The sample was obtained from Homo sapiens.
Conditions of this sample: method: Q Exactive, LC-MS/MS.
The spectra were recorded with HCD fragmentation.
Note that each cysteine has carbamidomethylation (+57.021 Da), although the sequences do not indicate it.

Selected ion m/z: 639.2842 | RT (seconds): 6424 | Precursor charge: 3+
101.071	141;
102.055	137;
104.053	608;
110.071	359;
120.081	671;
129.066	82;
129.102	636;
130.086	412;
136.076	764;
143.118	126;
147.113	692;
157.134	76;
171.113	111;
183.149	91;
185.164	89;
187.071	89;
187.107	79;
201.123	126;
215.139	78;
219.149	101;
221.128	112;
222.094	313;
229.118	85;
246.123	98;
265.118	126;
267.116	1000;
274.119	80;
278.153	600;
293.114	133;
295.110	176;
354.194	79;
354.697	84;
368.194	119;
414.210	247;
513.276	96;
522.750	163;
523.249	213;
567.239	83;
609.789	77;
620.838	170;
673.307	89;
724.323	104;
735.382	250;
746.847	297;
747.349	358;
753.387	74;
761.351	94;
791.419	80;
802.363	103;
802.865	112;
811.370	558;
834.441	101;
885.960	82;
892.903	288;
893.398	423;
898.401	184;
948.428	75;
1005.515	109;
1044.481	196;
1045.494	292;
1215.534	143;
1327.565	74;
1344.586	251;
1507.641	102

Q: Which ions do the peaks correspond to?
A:
  147.113 y1 +K
  278.153 y2 +M
  567.239 y5 +SSD
  898.401 y8 +PSF
  673.307 y11²⁺ +QYR
  746.847 y12²⁺ +F
  811.370 y13²⁺ +E
  892.903 y14²⁺ +Y
  295.110 b2 +MY
  129.102 y1-H2O
  130.086 y1-NH3
  802.363 y13-H2O²⁺
  802.865 y13-NH3²⁺
  267.116 a2
  265.118 internal YE-CO
  293.114 internal YE
  101.071 imm(Q)
  102.055 imm(E)
  104.053 imm(M)
  120.081 imm(F)
  136.076 imm(Y)
  747.349 y12²⁺+i
  893.398 y14²⁺+i

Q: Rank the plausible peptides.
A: MYEFQYRPSFSSDMK (near certain, 99%)